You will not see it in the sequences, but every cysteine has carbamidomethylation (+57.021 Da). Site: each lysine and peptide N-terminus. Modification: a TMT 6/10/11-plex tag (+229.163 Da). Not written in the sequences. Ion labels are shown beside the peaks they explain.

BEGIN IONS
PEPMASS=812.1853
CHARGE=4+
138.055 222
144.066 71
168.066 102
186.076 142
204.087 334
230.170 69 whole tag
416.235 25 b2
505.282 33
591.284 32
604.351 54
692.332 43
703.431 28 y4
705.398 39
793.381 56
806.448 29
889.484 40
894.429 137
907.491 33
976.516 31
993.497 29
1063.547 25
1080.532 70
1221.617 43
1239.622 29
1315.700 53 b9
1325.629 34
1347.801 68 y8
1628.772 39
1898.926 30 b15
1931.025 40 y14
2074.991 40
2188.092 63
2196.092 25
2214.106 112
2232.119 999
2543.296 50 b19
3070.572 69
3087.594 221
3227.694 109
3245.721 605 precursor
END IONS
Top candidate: ADAGKEGNNPAENGDAKTDQAQK, possible, 60%; or none of these, possible, 40%
Measured neutral mass: 3244.712 Da

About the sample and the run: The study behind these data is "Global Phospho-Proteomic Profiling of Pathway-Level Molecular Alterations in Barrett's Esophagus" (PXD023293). This one is from Homo sapiens. Experimental condition: material: esophageal biopsy; multiplexed: Barrett's esophagus, paired adjacent normal and non-Barrett's control biopsies. Cleaved with trypsin. Instrument of acquisition: Q Exactive HF-X. Charge deconvolution was applied to those fragments whose charge was readable.